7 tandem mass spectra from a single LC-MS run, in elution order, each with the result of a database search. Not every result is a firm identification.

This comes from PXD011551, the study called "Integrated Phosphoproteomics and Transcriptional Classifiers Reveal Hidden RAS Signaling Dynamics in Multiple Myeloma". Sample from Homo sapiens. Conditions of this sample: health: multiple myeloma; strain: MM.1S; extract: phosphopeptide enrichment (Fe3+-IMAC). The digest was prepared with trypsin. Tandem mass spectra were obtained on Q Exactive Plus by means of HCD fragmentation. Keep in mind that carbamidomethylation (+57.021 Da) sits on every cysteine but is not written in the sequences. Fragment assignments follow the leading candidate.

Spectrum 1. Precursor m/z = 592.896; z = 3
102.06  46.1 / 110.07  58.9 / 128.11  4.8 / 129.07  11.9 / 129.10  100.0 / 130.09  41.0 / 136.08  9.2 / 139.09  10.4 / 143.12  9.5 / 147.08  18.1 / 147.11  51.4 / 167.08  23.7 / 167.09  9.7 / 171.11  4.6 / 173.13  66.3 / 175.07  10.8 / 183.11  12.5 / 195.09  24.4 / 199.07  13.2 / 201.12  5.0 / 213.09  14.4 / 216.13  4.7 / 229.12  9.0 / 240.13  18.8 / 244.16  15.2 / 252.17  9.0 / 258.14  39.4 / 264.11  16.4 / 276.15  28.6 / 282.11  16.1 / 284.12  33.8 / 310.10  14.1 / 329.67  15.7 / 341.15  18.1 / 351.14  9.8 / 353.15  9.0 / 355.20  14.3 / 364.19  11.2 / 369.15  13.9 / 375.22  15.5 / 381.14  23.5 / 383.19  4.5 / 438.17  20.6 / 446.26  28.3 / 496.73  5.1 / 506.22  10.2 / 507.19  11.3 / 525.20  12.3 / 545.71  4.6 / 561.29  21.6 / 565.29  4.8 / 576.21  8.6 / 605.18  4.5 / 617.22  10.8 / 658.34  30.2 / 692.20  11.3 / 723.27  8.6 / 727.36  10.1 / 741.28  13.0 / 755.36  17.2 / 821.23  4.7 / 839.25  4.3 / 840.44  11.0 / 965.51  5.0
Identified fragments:
- 102.06: imm E
- 110.07: imm H
- 129.10: y1-H2O
- 130.09: y1-NH3
- 143.12: AV-CO internal
- 147.08: a2
- 147.11: y1
- 167.09: GH-CO internal
- 171.11: AV internal
- 175.07: b2
- 195.09: GH internal
- 201.12: VE-CO internal
- 213.09: PD internal
- 229.12: VE internal
- 258.14: y2-H2O
- 276.15: y2
- 284.12: PDA internal
- 329.67: y6 2+
- 341.15: a4
- 351.14: b4-H2O
- 364.19: y7-H3PO4 2+
- 369.15: b4
- 375.22: y3
- 383.19: PDAV internal
- 438.17: b5-H3PO4
- 446.26: y4
- 525.20: b6-H3PO4
- 561.29: y5
- 617.22: b12-H3PO4 2+
- 658.34: y6
- 692.20: b7-H2O
- 727.36: y7-H3PO4
- 741.28: b8-H3PO4
- 839.25: b8
- 840.44: y8-H3PO4
Candidate sequences:
1) SSGHS[+79.9663]SSELS[+79.9663]PDAVEK - 65%
2) SSGHSS[+79.9663]SELS[+79.9663]PDAVEK - 15%
3) SSGHSSS[+79.9663]ELS[+79.9663]PDAVEK - 10%
Positional isomers that this scan does not fully resolve.
From protein: Serine/arginine repetitive matrix protein 2 (SRRM2, Q9UQ35)

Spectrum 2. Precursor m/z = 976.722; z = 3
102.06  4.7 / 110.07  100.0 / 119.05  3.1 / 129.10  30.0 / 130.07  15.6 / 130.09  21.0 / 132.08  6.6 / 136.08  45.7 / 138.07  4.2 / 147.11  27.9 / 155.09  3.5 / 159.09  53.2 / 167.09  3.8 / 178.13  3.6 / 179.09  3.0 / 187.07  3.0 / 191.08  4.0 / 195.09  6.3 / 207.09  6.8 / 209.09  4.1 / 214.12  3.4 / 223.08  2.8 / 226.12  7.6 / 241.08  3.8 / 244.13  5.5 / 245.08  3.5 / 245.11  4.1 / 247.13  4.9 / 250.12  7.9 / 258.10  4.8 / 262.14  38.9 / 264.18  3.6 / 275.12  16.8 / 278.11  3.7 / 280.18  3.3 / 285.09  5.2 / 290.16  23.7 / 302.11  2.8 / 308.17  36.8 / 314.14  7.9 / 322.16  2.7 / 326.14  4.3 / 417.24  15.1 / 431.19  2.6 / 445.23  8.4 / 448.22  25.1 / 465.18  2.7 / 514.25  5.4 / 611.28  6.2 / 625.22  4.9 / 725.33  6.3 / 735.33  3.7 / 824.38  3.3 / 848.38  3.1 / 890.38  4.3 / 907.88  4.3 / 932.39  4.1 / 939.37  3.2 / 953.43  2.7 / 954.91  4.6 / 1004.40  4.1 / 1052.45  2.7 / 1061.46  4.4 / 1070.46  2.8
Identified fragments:
- 102.06: imm E
- 110.07: imm H
- 129.10: y1-H2O
- 130.09: y1-NH3
- 136.08: imm Y
- 147.11: y1
- 159.09: imm W
- 167.09: GH-CO internal
- 195.09: GH internal
- 214.12: VN internal
- 244.13: y2-H2O
- 245.08: DE internal
- 245.11: y2-NH3
- 247.13: HH-CO internal
- 250.12: NY-CO internal
- 262.14: y2
- 275.12: HH internal
- 278.11: NY internal
- 280.18: a3
- 290.16: b3-H2O
- 302.11: WD internal
- 308.17: b3
- 417.24: a4
- 431.19: y3-NH3
- 445.23: b4
- 448.22: y3
- 465.18: YWD internal
- 514.25: b5-H2O
- 611.28: y4
- 725.33: y5
- 932.39: b9-H3PO4
- 939.37: b17-H3PO4 2+
- 953.43: y7
Candidate sequences:
1) IGHHSTS[+79.9663]DDSSAYRS[+79.9663]VDEVNYWDK - 20%
2) IGHHS[+79.9663]TSDDSSAYRS[+79.9663]VDEVNYWDK - 10%
3) IGHHST[+79.9663]SDDSSAYRS[+79.9663]VDEVNYWDK - 10%
4) IGHHSTS[+79.9663]DDS[+79.9663]SAYRSVDEVNYWDK - 10%
Positional isomers that this scan does not fully resolve.

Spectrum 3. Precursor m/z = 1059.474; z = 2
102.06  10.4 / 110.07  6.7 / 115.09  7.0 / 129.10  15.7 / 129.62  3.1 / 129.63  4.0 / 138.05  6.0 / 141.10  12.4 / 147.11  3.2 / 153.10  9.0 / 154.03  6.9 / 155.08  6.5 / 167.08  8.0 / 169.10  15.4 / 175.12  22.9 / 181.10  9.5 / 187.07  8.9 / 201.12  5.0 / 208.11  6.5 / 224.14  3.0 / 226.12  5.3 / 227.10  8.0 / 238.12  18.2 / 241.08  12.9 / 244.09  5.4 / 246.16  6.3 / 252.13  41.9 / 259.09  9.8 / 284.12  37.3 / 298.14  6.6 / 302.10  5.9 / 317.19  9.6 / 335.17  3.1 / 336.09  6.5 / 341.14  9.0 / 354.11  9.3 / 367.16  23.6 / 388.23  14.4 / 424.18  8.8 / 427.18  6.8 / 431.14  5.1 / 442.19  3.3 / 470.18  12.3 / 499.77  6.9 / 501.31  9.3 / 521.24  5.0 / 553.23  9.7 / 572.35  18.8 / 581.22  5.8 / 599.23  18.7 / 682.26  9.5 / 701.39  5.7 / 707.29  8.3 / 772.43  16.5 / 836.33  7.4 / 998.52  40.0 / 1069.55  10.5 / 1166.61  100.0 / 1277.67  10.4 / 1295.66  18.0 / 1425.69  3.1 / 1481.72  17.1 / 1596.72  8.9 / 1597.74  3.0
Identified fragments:
- 102.06: imm E
- 141.10: PA-CO internal
- 155.08: b2-H2O
- 169.10: PA internal
- 175.12: y1
- 187.07: AD internal
- 227.10: EP internal
- 241.08: EE-H2O internal
- 244.09: ADG internal
- 246.16: y2
- 259.09: EE internal
- 284.12: PAD internal
- 298.14: EPA internal
- 302.10: DGE internal
- 317.19: y3
- 336.09: b3-H2O
- 341.14: PADG internal
- 354.11: b3
- 388.23: y4
- 427.18: EEPA internal
- 431.14: DGEE internal
- 470.18: PADGE internal
- 499.77: y10 2+
- 501.31: y5
- 572.35: y6
- 599.23: PADGEE internal
- 701.39: y7
- 772.43: y8
- 998.52: y10
- 1069.55: y11
- 1166.61: y12
- 1295.66: y13
- 1481.72: y15
Candidate sequences:
1) ATT[+79.9663]PADGEEPAPEAEALAAAR - 65%
2) AT[+79.9663]TPADGEEPAPEAEALAAAR - 30%
Positional isomers that this scan does not fully resolve.
From protein: EKC/KEOPS complex subunit TP53RK (TP53RK, Q96S44)

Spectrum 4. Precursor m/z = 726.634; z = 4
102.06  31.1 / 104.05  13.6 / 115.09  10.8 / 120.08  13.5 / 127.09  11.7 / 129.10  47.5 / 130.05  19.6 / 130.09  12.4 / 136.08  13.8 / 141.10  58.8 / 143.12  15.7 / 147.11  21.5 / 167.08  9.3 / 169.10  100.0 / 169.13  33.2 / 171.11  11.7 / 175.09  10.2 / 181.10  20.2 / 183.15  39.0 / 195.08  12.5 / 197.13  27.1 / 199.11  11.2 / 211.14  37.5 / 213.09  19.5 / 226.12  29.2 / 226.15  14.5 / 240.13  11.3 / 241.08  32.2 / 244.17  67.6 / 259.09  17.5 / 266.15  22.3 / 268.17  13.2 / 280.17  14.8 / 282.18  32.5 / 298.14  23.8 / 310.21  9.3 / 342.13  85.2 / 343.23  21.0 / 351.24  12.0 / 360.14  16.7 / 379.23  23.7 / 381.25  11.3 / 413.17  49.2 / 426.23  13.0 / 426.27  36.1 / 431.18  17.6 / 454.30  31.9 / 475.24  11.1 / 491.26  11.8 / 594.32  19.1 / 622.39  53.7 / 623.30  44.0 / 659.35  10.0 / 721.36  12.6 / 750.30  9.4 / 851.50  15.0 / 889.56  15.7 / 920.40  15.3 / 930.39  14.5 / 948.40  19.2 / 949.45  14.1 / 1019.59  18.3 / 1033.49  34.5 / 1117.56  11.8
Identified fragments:
- 102.06: imm E
- 104.05: imm M
- 129.10: y1-H2O
- 130.09: y1-NH3
- 143.12: a2
- 147.11: y1
- 171.11: b2
- 226.15: y2-H2O
- 244.17: y2
- 266.15: PAP internal
- 268.17: PAV internal
- 282.18: APL internal
- 298.14: PEA internal
- 310.21: PVI internal
- 379.23: PAPL internal
- 381.25: PVIA internal
- 454.30: y4
- 622.39: y6
- 623.30: b11 2+
- 721.36: b13 2+
- 889.56: y9
- 949.45: b8
Candidate sequences:
1) AVTKRS[+79.9663]PEAPQPVIAMEEPAVPAPLPK - 75%
2) AVT[+79.9663]KRSPEAPQPVIAMEEPAVPAPLPK - 10%
Positional isomers that this scan does not fully resolve.
From protein: Hematopoietic lineage cell-specific protein (HCLS1, P14317)

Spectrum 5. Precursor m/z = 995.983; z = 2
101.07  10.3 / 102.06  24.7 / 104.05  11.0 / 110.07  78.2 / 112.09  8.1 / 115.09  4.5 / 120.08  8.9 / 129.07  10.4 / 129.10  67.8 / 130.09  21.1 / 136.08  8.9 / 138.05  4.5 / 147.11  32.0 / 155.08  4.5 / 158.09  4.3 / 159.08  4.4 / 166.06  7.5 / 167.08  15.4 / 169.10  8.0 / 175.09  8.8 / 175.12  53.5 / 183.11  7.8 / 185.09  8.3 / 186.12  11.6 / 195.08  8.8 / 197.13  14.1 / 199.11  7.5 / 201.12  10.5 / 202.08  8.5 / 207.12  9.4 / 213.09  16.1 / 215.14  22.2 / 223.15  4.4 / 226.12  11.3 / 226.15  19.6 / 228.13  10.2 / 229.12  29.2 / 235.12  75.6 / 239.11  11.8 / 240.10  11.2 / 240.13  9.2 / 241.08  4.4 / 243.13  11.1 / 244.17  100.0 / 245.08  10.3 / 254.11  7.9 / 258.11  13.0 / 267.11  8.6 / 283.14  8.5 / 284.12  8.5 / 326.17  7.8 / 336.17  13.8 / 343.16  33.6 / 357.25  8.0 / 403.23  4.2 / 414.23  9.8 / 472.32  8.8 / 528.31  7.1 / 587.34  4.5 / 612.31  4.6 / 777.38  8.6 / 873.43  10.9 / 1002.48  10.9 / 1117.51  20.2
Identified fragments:
- 102.06: imm E
- 110.07: imm H
- 129.10: y1-H2O
- 130.09: y1-NH3
- 136.08: imm Y
- 147.11: y1
- 201.12: a2
- 226.15: y2-H2O
- 229.12: b2
- 244.17: y2
- 343.16: b3
- 357.25: y3
- 587.34: y5
Candidate sequences:
1) LDNVPHT[+79.9663]PSSYIETLPK - 45%
2) LDNVPHTPS[+79.9663]SYIETLPK - 20%
3) LDNVPHTPSSY[+79.9663]IETLPK - 10%
4) LDNVPHTPSS[+79.9663]YIETLPK - 10%
Positional isomers that this scan does not fully resolve.
From protein: Nucleosome assembly protein 1-like 4 (NAP1L4, Q99733)

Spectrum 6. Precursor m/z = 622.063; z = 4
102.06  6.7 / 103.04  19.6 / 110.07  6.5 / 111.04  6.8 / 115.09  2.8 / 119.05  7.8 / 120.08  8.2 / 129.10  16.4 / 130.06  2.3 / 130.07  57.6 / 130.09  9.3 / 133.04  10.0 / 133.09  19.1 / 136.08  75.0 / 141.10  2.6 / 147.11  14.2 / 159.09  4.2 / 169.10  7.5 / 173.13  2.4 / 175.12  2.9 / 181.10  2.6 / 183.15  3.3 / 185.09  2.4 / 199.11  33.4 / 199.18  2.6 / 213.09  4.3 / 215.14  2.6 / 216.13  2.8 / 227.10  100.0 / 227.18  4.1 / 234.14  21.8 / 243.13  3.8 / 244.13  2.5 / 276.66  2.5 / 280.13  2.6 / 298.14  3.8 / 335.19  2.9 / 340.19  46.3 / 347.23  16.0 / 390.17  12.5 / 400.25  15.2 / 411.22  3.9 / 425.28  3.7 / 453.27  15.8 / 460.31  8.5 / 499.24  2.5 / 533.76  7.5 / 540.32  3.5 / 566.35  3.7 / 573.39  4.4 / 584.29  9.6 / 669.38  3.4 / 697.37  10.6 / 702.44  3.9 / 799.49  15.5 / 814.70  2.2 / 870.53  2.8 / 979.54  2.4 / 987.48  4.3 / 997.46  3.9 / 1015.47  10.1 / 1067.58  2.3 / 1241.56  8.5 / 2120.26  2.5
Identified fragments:
- 102.06: imm E
- 129.10: y1-H2O
- 130.09: y1-NH3
- 133.04: imm C(cam)
- 136.08: imm Y
- 147.11: y1
- 159.09: imm W
- 216.13: y2-H2O
- 234.14: y2
- 280.13: APE-H2O internal
- 298.14: APE internal
- 340.19: PEI internal
- 347.23: y3
- 390.17: PEY internal
- 400.25: y7 2+
- 411.22: LAPE internal
- 453.27: PEII internal
- 460.31: y4
- 566.35: PEIIL internal
- 573.39: y5
- 584.29: b5-H2O
- 697.37: b6-H2O
- 702.44: y6
- 799.49: y7
- 870.53: y8
- 1015.47: b9-H3PO4
- 1241.56: b11-H3PO4
Candidate sequences:
1) GRTWTLCGT[+79.9663]PEYLAPEIILSK - 45%
2) GRTWT[+79.9663]LCGTPEYLAPEIILSK - 30%
3) GRT[+79.9663]WTLCGTPEYLAPEIILSK - 25%
Positional isomers that this scan does not fully resolve.

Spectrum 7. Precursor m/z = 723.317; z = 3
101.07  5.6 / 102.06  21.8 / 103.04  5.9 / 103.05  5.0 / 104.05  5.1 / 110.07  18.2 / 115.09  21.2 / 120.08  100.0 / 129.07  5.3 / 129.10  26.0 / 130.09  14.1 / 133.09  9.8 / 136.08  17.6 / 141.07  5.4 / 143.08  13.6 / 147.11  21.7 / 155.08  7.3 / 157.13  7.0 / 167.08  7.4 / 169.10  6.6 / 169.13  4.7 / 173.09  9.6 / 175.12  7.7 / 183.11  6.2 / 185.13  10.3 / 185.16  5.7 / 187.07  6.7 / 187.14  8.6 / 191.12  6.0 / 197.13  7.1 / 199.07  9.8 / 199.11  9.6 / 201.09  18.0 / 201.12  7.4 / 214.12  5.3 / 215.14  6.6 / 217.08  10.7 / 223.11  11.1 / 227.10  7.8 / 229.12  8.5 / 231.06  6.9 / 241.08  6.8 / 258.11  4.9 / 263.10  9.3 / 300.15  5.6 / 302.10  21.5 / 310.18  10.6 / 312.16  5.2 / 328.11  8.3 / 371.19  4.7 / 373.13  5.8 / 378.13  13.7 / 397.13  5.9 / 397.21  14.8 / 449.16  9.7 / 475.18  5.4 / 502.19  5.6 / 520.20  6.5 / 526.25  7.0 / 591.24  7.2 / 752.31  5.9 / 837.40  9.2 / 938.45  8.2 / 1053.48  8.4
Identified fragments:
- 102.06: imm E
- 115.09: a2
- 120.08: imm F
- 129.10: y1-H2O
- 130.09: y1-NH3
- 136.08: imm Y
- 143.08: b2
- 147.11: y1
- 199.11: y3 2+
- 300.15: DAI internal
- 302.10: DDA internal
- 310.18: y2
- 371.19: DAIA internal
- 378.13: FDD internal
- 397.21: y3
- 449.16: AFDD internal
- 502.19: b5-H2O
- 520.20: b5
- 526.25: y4
- 591.24: b6
- 837.40: y7-H3PO4
- 938.45: y8-H3PO4
- 1053.48: y9-H3PO4
Candidate sequences:
1) AAFDDAIAELDTLS[+79.9663]EESYK - 90%
2) AAFDDAIAELDT[+79.9663]LSEESYK - 5%
Positional isomers that this scan does not fully resolve.
Chemical formula: C91H139N20O39P
Bond coverage: 7 of 18
From protein: 14-3-3 protein epsilon (YWHAE, P62258)